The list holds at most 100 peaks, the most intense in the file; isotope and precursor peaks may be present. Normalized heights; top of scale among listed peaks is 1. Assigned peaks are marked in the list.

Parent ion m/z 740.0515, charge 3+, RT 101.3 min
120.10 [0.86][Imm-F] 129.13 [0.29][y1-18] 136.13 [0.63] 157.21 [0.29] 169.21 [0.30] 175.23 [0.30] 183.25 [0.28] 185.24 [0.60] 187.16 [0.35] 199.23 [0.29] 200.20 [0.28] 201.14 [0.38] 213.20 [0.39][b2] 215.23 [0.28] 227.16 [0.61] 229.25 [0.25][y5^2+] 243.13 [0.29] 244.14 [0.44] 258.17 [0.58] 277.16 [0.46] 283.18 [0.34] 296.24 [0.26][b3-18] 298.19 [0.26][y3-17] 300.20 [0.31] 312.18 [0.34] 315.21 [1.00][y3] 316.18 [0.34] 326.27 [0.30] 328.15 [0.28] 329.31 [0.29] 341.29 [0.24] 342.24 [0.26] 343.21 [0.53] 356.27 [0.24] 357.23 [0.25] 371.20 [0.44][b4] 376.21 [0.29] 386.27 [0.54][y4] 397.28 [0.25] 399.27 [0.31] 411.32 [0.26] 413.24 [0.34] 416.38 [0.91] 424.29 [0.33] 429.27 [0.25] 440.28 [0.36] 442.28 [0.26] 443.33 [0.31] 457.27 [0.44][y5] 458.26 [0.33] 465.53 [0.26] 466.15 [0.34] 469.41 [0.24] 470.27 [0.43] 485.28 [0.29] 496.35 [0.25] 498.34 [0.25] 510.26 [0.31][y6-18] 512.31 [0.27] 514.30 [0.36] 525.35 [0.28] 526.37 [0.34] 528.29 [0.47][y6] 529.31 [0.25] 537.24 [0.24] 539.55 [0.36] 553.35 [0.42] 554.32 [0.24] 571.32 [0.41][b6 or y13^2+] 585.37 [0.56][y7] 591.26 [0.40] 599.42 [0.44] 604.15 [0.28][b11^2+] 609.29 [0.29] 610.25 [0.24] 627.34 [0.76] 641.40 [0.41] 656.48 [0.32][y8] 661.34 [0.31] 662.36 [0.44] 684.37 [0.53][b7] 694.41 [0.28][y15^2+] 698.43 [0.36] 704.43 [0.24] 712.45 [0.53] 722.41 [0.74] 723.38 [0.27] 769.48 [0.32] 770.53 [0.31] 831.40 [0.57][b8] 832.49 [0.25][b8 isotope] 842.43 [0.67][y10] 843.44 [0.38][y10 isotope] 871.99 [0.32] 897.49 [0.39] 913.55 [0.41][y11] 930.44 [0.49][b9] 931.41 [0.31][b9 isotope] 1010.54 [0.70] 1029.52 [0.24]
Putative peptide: [+26.0157]-VSTGSLIM[+15.9949]VFEVAGEAGAAAPAK (probable)
Mass error: -1.1 ppm; Measured neutral mass: 2217.133 Da; Order not fixed by the main ion series: V1-S2, T3-G4, S5-I7, F10-E11, G14-E15, P21-K23

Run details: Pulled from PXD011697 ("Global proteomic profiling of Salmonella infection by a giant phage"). Recorded for this sample: organism: Salmonella enterica serovar Typhimurium; material: cells; medium: M9CA medium with glucose. Digestion: trypsin. Instrument used: Orbitrap Fusion Lumos. Fragment tolerance: 0.5 m/z.